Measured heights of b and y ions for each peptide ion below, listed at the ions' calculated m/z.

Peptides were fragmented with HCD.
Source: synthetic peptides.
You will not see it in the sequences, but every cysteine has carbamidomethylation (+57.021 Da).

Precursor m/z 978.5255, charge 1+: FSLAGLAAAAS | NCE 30
<peaks>
177.087  8 = y2
235.108  28 = b2
248.124  7 = y3
348.192  38 = b3
419.229  47 = b4
476.250  56 = b5
589.334  71 = b6
660.372  96 = b7
731.409  100 = b8
802.446  45 = b9
873.483  9 = b10
</peaks>

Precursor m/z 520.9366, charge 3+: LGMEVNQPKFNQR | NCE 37
<peaks>
171.113  10 = b2
175.119  7 = y1
303.178  4 = y2
346.696  2 = y5++
395.222  7 = y6++
417.220  7 = y3
459.251  2 = y7++
516.273  8 = y8++
564.289  18 = y4
565.807  12 = y9++
630.328  16 = y10++
692.384  8 = y5
695.848  6 = y11++
724.359  16 = y12++
789.437  100 = y6
917.495  12 = y7
1031.538  26 = y8
1130.607  6 = y9
1259.649  2 = y10
</peaks>

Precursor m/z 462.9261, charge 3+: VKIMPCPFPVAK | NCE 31
<peaks>
147.113  5 = y1
207.639  3 = y4++
218.150  24 = y2
228.171  9 = b2
236.651  1 = b4++
285.178  2 = b5++
317.218  5 = y3
329.700  12 = y6++
341.255  6 = b3
365.193  3 = b6++
409.715  1 = y7++
414.271  100 = y4
458.241  6 = y8++
472.295  27 = b4
561.340  12 = y5
569.348  6 = b5
644.351  2 = y11++
658.392  66 = y6
729.379  10 = b6
818.423  2 = y7
915.476  4 = y8
</peaks>

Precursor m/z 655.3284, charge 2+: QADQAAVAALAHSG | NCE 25
<peaks>
163.071  1 = y2
200.103  25 = b2
300.130  29 = y3
315.130  26 = b3
371.167  24 = y4
443.188  13 = b4
484.251  25 = y5
498.267  2 = y11++
514.226  18 = b5
555.289  37 = y6
555.781  2 = y12++
574.296  8 = b12++
585.263  10 = b6
591.299  2 = y13++
617.812  7 = b13++
626.326  100 = y7
684.331  12 = b7
725.394  57 = y8
755.368  6 = b8
796.431  71 = y9
826.405  4 = b9
867.468  40 = y10
939.489  4 = b10
995.527  12 = y11
1010.527  3 = b11
1110.554  30 = y12
1181.591  5 = y13
</peaks>

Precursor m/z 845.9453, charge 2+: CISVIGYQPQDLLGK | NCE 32
<peaks>
204.134  13 = y2
274.122  46 = b2
317.218  12 = y3
361.154  42 = b3
430.302  14 = y4
460.222  12 = b4
545.329  14 = y5
573.307  4 = b5
770.441  100 = y7
898.499  6 = y8
1061.563  15 = y9
1118.584  64 = y10
1231.668  42 = y11
1330.737  7 = y12
1417.769  22 = y13
</peaks>

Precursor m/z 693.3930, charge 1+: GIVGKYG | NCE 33
<peaks>
171.113  64 = b2
239.103  16 = y2
270.181  32 = b3
327.203  33 = b4
367.198  53 = y3
424.219  64 = y4
455.298  18 = b5
523.287  46 = y5
618.361  100 = b6
</peaks>

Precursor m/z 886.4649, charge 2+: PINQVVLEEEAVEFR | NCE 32
<peaks>
175.119  10 = y1
211.144  26 = b2
322.187  23 = y2
325.187  34 = b3
451.230  11 = y3
453.246  56 = b4
550.298  5 = y4
552.314  36 = b5
621.336  14 = y5
651.382  14 = b6
750.378  12 = y6
764.466  4 = b7
879.421  25 = y7
893.509  2 = b8
1008.463  39 = y8
1022.552  1 = b9
1121.547  69 = y9
1220.616  100 = y10
1222.631  1 = b11
1319.684  34 = y11
1447.743  14 = y12
1561.786  25 = y13
1674.870  2 = y14
</peaks>

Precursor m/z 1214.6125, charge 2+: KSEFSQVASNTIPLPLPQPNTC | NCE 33
<peaks>
179.048  6 = y1
280.096  13 = y2
394.139  4 = y3
491.192  100 = y4
619.250  2 = y5
707.336  4 = b6
716.303  52 = y6
806.404  10 = b7
829.387  3 = y7
877.441  7 = b8
926.440  21 = y8
964.473  4 = b9
1039.524  2 = y9
1078.516  3 = b10
1136.577  17 = y10
1179.564  7 = b11
1292.648  20 = b12
1389.701  2 = b13
1502.785  9 = b14
1712.922  6 = b16
1938.033  1 = b18
</peaks>

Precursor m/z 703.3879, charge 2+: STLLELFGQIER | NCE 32
<peaks>
175.119  17 = y1
189.087  15 = b2
302.171  37 = b3
304.162  9 = y2
415.255  14 = b4
417.246  11 = y3
544.298  13 = b5
545.304  12 = y4
602.326  81 = y5
657.382  4 = b6
749.394  100 = y6
862.478  77 = y7
991.521  93 = y8
1104.605  42 = y9
1217.689  9 = y10
</peaks>

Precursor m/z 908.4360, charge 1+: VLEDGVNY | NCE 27
<peaks>
182.081  3 = y1
213.160  60 = b2
296.124  88 = y2
342.202  27 = b3
395.193  8 = y3
452.214  8 = y4
457.229  40 = b4
514.251  100 = b5
567.241  9 = y5
613.319  67 = b6
696.284  15 = y6
727.362  24 = b7
809.368  7 = y7
</peaks>

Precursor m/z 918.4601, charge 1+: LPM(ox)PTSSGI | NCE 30
<peaks>
189.123  4 = y2
211.144  7 = b2
358.180  13 = b3
363.187  6 = y4
556.280  8 = b5
561.288  100 = y6
643.312  6 = b6
708.323  10 = y7
730.344  5 = b7
787.365  5 = b8
805.376  27 = y8
</peaks>

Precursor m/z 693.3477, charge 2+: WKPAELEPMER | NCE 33
<peaks>
175.119  9 = y1
315.182  11 = b2
532.255  16 = y4
536.261  17 = y9++
600.308  6 = y10++
661.297  4 = y5
774.381  8 = y6
903.424  9 = y7
974.461  8 = y8
1071.514  100 = y9
</peaks>